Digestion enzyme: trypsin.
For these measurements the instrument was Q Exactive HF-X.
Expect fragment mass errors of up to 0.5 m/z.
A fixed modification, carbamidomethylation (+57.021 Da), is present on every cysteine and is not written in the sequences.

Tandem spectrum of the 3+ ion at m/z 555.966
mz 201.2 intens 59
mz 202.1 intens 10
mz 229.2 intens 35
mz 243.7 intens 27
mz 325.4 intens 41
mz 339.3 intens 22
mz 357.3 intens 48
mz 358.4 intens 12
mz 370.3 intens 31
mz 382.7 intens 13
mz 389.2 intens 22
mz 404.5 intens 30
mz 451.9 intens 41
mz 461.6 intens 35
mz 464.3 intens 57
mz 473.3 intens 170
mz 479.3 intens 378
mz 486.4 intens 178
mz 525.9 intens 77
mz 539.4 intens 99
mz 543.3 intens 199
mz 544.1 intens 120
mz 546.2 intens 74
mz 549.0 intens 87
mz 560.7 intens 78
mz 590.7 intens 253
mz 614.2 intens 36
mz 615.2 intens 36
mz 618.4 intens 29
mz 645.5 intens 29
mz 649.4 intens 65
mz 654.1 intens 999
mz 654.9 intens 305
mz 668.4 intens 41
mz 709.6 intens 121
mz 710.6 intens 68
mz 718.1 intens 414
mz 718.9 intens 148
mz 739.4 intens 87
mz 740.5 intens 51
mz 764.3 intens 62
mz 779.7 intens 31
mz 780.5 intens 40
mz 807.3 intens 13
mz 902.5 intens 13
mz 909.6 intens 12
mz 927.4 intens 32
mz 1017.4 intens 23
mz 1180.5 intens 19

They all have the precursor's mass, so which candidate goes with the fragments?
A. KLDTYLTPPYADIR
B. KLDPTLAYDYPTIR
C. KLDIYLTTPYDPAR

Selected: B, KLDPTLAYDYPTIR. Matched b and y fragment ions: 4 for A, 19 for B and 5 for C.

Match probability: 0.99
Peak annotations:
ion	m/z
y3	389.2
y4	486.4
y4++	243.7
y5	649.4
y5++	325.4
y6	764.3
y7	927.4
y7++	464.3
b3	357.3
b6	668.4
b7	739.4
b7++	370.3
b8	902.5
b8++	451.9
b9	1017.4
b10++	590.7
b3-H2O	339.3
b3 13C	358.4
b7 13C	740.5